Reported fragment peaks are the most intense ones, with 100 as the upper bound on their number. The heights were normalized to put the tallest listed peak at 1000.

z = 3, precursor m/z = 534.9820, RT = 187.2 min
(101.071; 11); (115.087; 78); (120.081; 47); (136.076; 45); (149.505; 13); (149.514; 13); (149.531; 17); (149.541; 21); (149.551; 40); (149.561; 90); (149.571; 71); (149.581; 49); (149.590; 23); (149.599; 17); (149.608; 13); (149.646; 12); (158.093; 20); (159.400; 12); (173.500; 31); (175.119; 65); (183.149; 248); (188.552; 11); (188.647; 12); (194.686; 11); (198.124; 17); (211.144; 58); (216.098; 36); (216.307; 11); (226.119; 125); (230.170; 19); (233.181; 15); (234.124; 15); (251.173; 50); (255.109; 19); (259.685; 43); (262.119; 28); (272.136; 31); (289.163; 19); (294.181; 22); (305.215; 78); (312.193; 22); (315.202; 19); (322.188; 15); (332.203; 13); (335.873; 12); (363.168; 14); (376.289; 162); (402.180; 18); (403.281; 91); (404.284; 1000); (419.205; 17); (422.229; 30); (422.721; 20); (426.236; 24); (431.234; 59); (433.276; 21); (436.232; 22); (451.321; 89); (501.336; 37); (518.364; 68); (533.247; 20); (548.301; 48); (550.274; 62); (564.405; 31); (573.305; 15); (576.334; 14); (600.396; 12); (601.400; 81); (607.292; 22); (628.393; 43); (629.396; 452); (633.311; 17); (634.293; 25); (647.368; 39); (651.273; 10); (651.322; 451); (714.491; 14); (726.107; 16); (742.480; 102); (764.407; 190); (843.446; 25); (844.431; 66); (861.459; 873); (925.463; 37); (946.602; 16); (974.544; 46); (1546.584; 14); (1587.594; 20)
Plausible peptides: {"(+304.21)-VPQLPITNFNR": "high, 99%"}
Molecular formula: C67[13C]7H120N18[15N]2O19
Mass error: +1.7 ppm
Explained intensity: 77%
Backbone bonds with an ion: 10 of 10
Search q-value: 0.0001
Protein match: Filamin-C (Flnc, Q8VHX6)
Neutral mass: 1601.924 Da
Stretches of unproven order: none
Fragment assignments: 101.071: imm Q; 120.081: imm F; 158.093: y1-NH3; 175.119: y1; 183.149: int. LP-CO; 198.124: int. PQ-CO; 211.144: int. LP; 216.098: int. TN; 226.119: int. PQ; 234.124: int. NF-CO; 262.119: int. NF; 272.136: y2-NH3; 289.163: y2; 294.181: int. PIT-H2O; 305.215: whole tag; 312.193: int. PIT; 363.168: int. TNF; 376.289: a1; 404.284: b1; 419.205: y3-NH3; 422.229: y7-H2O(2+); 422.721: y7-NH3(2+); 426.236: int. PITN; 431.234: y7(2+); 436.232: y3; 501.336: b2; 533.247: y4-NH3; 550.274: y4; 573.305: int. PITNF; 601.400: a3; 629.396: b3; 633.311: y5-H2O; 634.293: y5-NH3; 651.322: y5; 742.480: b4; 764.407: y6; 843.446: y7-H2O; 844.431: y7-NH3; 861.459: y7; 974.544: y8

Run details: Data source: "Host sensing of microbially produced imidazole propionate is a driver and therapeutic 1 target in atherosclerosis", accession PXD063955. Derived from Mus musculus. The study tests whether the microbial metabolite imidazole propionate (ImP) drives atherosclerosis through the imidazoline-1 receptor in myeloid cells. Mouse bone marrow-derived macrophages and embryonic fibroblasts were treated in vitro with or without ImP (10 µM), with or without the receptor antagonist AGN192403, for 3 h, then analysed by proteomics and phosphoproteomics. Proteins were cut into peptides with trypsin. Mass spectrometer: Orbitrap Fusion. Fragmentation method: HCD.